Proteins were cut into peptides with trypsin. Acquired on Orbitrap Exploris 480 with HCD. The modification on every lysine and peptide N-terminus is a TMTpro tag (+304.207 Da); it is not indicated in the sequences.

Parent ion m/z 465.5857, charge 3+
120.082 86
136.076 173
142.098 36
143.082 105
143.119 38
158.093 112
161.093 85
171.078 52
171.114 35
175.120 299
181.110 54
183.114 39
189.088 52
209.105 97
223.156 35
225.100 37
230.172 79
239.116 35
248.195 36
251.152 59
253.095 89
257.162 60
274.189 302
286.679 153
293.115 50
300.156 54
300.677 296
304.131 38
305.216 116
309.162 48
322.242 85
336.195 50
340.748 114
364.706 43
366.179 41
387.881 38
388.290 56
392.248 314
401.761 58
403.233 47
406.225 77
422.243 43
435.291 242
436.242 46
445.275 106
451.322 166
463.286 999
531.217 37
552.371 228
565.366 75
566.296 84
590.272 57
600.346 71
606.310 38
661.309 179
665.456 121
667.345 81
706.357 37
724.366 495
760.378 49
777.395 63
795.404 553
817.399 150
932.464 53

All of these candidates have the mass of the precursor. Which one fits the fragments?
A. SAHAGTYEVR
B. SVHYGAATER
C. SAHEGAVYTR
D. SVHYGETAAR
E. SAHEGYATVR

(A)

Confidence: 99%
Matched peaks:
- 136.076: Y immonium
- 158.093: y1-NH3
- 175.120: y1
- 181.110: internal AH-CO
- 209.105: internal AH
- 257.162: y2-NH3
- 274.189: y2
- 293.115: internal YE
- 300.677: b3^2+
- 305.216: intact tag
- 336.195: b4^2+
- 364.706: b5^2+
- 392.248: b1
- 403.233: y3
- 406.225: b6-H2O^2+
- 435.291: a2
- 445.275: b2-H2O
- 463.286: b2
- 566.296: y4
- 600.346: b3
- 667.345: y5
- 706.357: y6-H2O
- 724.366: y6
- 777.395: y7-H2O
- 795.404: y7
- 932.464: y8